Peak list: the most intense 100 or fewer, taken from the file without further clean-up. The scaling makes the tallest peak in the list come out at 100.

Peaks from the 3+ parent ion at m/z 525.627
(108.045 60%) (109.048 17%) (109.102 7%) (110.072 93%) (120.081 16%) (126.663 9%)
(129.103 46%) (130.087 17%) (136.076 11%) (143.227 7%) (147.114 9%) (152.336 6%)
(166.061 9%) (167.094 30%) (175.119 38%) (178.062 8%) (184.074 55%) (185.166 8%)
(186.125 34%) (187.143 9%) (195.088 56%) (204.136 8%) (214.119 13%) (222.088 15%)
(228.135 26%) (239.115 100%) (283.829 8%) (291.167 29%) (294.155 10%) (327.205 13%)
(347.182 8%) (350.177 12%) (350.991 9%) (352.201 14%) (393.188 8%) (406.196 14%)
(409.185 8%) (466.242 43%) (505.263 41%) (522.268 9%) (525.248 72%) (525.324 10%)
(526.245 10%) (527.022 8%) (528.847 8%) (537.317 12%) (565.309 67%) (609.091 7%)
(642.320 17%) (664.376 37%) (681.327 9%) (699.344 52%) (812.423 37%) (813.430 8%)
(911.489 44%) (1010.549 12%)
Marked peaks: 110.072 [H immonium], 129.103 [y1-H2O], 130.087 [y1-NH3], 147.114 [y1], 186.125 [y2-H2O], 195.088 [y4-NH3^2+], 204.136 [y2], 214.119 [internal NV], 228.135 [internal IN], 239.115 [b2], 291.167 [y3], 294.155 [internal GHV], 327.205 [internal INV], 350.177 [y7^2+], 352.201 [b3], 406.196 [y4], 409.185 [internal GHVD], 466.242 [b4], 505.263 [y5], 537.317 [a5], 565.309 [b5], 642.320 [y6], 664.376 [b6], 681.327 [y7-H2O], 699.344 [y7], 812.423 [y8], 813.430 [y8 M+1], 911.489 [y9], 1010.549 [y10]
Top hit: THINVVVIGHVDSGK
Estimated confidence: firm
Alternatives: none close
PTMs: none | Chemical formula: C69H115N21O21 | Theoretical neutral mass: 1573.8576 Da | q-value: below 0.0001 | From protein: Elongation factor 1-alpha (tef-1, Q01372) | Location: 7-21 | Observed mass: 1573.859 Da

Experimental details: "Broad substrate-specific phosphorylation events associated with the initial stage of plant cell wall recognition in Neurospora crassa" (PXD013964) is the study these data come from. Taxonomy: Neurospora crassa. Protease for the digest: trypsin. Acquisition was done on Q Exactive.